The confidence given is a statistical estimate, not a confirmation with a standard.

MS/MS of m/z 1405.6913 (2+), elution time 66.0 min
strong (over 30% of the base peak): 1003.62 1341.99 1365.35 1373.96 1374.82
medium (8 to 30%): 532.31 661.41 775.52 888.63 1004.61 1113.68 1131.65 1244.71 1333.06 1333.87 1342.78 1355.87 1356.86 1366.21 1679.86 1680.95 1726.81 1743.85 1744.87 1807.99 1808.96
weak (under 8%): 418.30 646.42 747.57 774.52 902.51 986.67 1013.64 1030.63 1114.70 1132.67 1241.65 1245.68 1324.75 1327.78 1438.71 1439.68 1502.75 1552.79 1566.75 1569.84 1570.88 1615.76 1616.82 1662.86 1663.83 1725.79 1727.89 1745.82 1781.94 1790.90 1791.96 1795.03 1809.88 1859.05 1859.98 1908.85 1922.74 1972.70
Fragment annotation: 418.30: b(1), 532.31: y(4) or b(2), 646.42: b(3), 661.41: y(5), 747.57: a(4), 774.52: y(6), 775.52: b(4), 888.63: b(5), 902.51: y(7), 986.67: b(6)-NH3, 1003.62: b(6), 1004.61: b(6) 13C, 1013.64: y(8)-NH3, 1030.63: y(8), 1113.68: b(7)-H2O, 1131.65: b(7), 1132.67: b(7) 13C, 1244.71: b(8), 1245.68: b(8) 13C, 1566.75: y(12), 1615.76: b(11)-H2O, 1662.86: y(13)-NH3, 1663.83: y(13)-NH3 13C, 1679.86: y(13), 1680.95: y(13) 13C, 1790.90: y(14)-NH3, 1791.96: y(14)-NH3 13C, 1807.99: y(14), 1808.96: y(14) 13C, 1908.85: b(13)
Ranking: {"[iTRAQ8plex]-INNEIDQLM[Oxidation]NQM[Oxidation]QQIETQQR": 0.99}
Mods: an iTRAQ 8-plex tag on the N-terminus, oxidation on M9 and oxidation on M12
Theoretical neutral mass: 2809.3641 Da
Matched intensity: 37%
Cleavages seen: 11 of 19
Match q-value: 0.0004
Precursor neutral mass: 2809.368 Da
Order taken from the database: M9-M12, E16-R20

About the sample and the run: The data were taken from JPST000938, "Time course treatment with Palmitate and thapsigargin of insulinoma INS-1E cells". organism=Rattus rattus. Peptides were produced with trypsin as the protease. The peptide ions were fragmented by CID; the mass spectrometer was LTQ Orbitrap Velos. Expect fragment mass errors of up to 0.5 m/z.